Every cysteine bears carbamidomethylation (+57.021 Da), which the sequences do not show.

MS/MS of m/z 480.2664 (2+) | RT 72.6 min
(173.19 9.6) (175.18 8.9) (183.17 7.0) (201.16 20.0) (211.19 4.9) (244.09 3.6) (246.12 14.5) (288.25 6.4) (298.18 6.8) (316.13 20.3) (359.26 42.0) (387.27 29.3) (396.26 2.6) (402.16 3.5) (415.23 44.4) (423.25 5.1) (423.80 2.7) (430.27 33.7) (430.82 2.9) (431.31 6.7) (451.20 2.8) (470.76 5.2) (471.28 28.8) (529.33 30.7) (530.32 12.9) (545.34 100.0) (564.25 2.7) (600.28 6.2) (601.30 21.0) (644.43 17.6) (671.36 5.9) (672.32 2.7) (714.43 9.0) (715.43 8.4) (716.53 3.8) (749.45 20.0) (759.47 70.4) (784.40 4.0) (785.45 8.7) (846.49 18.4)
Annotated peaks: 175.18 y1 | 246.12 y2 | 359.26 y3 | 545.34 y4 | 644.43 y5 | 759.47 y6 | 846.49 y7 | 423.80 y7++ | 201.16 b2 | 316.13 b3 | 415.23 b4 | 601.30 b5 | 714.43 b6 | 785.45 b7 | 183.17 b2-H2O | 298.18 b3-H2O | 173.19 a2 | 288.25 a3 | 387.27 a4 | 471.28 prec-H2O++
Peptide matches:
1. LSDVWIAR (confident, 99%)
Mods: none | Backbone bonds with an ion: 7 of 7 | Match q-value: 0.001 | Protein's organism: Prymnesium parvum | Measured neutral mass: 958.518 Da | Order taken from the database: none

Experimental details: Origin (species): Prymnesium parvum. Sample details: strain: 12B1; material: lyophilized cell pellet; extract: tryptic peptides (urea/SDS lysate). Protease for the digest: trypsin. Note that the data were acquired on Orbitrap Fusion with CID fragmentation. Low-resolution MS/MS; allow 0.5 m/z on fragment masses.